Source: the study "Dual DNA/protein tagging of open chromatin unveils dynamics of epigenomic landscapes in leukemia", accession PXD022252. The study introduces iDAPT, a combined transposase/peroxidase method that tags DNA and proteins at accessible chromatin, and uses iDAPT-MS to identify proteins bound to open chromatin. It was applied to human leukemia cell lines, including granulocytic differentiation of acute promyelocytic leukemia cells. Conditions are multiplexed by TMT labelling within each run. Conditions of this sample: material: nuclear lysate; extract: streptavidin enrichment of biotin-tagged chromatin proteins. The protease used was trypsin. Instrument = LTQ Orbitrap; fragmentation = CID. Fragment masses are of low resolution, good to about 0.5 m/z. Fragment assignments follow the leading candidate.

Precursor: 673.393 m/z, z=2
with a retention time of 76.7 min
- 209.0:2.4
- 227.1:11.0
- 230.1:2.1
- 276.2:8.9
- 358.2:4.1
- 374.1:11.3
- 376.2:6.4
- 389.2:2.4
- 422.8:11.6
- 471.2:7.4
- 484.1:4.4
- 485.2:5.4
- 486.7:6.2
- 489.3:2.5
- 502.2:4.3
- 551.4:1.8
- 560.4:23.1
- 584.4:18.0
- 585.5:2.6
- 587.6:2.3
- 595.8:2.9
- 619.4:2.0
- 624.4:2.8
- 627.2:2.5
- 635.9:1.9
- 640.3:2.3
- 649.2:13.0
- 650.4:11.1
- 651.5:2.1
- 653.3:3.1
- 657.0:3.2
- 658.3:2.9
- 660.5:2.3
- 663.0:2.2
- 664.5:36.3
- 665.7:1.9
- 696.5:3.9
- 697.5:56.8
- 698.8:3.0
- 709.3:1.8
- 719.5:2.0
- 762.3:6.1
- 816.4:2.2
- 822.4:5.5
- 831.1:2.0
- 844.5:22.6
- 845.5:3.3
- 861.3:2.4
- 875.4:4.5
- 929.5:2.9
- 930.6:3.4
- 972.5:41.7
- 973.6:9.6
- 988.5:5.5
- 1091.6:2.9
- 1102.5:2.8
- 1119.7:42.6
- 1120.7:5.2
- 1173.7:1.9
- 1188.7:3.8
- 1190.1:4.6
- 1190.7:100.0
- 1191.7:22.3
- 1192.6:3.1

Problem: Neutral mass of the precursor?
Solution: M = (m/z − 1.00728) × 2 = 1344.771 Da.

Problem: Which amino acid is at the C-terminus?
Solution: Histidine, written H.

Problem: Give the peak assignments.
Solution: 1190.7 -> b8+, 697.5 -> b4+, 1119.7 -> b7+, 972.5 -> b6+, 664.5 -> p-H2O++, 844.5 -> b5+, 1191.7 -> b8+ M+1, 584.4 -> b3+, 649.2 -> y5+, 374.1 -> y3+, 227.1 -> y2+, 973.6 -> b6+ M+1, 471.2 -> b2+, 762.3 -> y6+, 988.5 -> y8+, 485.2 -> y4-NH3+, 1120.7 -> b7+ M+1, 875.4 -> y7+, 502.2 -> y4+, 358.2 -> b1+, 845.5 -> b5+ M+1, 1091.6 -> a7+, 585.5 -> b3+ M+1, 209.0 -> y2-H2O+, 1173.7 -> b8-NH3+

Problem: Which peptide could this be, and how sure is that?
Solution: (tmt)-QLLLFQFAH
Probability: 99%

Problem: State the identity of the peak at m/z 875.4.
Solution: The identity of the m/z 875.4 peak is y7+: the last 7 residues (LLFQFAH), charge 1+.

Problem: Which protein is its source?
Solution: U3 small nucleolar RNA-associated protein 4 homolog (UTP4, Q969X6), residues 345 to 353.

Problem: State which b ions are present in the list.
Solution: b1, b2, b3, b4, b5, b6, b7 and b8.

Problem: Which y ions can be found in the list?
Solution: y2, y3, y4, y5, y6, y7 and y8.